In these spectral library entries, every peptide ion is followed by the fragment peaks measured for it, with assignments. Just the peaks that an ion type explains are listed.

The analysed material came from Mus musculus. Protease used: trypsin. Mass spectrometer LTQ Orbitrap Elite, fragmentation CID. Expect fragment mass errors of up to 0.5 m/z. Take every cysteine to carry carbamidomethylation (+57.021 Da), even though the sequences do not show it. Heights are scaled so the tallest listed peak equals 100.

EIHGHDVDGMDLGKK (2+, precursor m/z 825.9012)
m/z 243.07 intensidad 8 b2; m/z 332.22 intensidad 8 y3; m/z 362.19 intensidad 17 b3-H2O
m/z 380.23 intensidad 11 b3; m/z 437.28 intensidad 8 b4; m/z 445.29 intensidad 68 y4
m/z 556.30 intensidad 13 b5-H2O; m/z 560.50 intensidad 8 y5; m/z 671.27 intensidad 30 b6-H2O
m/z 672.44 intensidad 7 b6-H2O 13C; m/z 689.39 intensidad 18 b6; m/z 704.83 intensidad 38 y13^2
m/z 730.55 intensidad 8 y7-H2O; m/z 748.35 intensidad 100 y7; m/z 761.72 intensidad 16 y14^2
m/z 770.53 intensidad 12 b7-H2O; m/z 788.60 intensidad 8 b7; m/z 817.09 intensidad 53 precursor-H2O^2
m/z 863.58 intensidad 27 y8; m/z 885.38 intensidad 58 b8-H2O; m/z 886.53 intensidad 14 b8-H2O 13C
m/z 903.37 intensidad 55 b8; m/z 904.48 intensidad 7 b8 13C; m/z 962.66 intensidad 33 y9
m/z 1077.63 intensidad 37 y10; m/z 1078.71 intensidad 10 y10 13C; m/z 1188.53 intensidad 53 b11-H2O
m/z 1189.57 intensidad 7 b11-H2O 13C; m/z 1206.65 intensidad 43 b11; m/z 1207.58 intensidad 10 b11 13C
m/z 1214.62 intensidad 22 y11; m/z 1271.64 intensidad 35 y12; m/z 1272.77 intensidad 12 y12 13C
m/z 1301.63 intensidad 16 b12-H2O; m/z 1319.78 intensidad 15 b12; m/z 1320.63 intensidad 9 b12 13C
m/z 1358.69 intensidad 9 b13-H2O; m/z 1376.79 intensidad 9 b13
Certainty: confident, 99%

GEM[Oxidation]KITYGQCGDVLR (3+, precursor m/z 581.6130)
m/z 288.19 intensidad 18 y2; m/z 452.66 intensidad 24 y8^2; m/z 502.46 intensidad 26 y4
m/z 512.74 intensidad 35 b9^2; m/z 534.39 intensidad 70 y9^2; m/z 559.36 intensidad 100 y5
m/z 641.61 intensidad 14 y11^2; m/z 676.30 intensidad 43 b6; m/z 701.28 intensidad 14 y6-H2O
m/z 702.35 intensidad 15 y6-NH3; m/z 705.42 intensidad 23 y12^2; m/z 719.30 intensidad 98 y6
m/z 720.31 intensidad 18 y6 13C; m/z 779.05 intensidad 92 y13^2; m/z 839.41 intensidad 30 b7
Certainty: confident, 99%